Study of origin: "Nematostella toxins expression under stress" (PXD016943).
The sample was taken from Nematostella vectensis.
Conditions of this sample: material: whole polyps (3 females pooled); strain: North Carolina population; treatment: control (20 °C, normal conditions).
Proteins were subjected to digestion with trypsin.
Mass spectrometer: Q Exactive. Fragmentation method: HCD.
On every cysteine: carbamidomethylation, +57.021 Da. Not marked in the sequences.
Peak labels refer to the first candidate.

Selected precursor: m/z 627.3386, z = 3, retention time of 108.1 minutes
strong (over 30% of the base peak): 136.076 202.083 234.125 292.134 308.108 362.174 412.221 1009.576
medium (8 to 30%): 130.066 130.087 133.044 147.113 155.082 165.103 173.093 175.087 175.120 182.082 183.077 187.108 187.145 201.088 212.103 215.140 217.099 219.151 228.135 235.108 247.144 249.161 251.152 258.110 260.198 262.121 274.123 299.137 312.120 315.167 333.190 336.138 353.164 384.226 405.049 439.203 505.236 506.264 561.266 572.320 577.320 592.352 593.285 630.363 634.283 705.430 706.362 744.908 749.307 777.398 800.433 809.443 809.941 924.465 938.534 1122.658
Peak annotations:
y(1)-17	130.087
imm(Y)	136.076
y(1)	147.113
a(2)	249.161
y(13)^2	744.908
Matches:
* YLDDLKAELAYISHTK: 0.60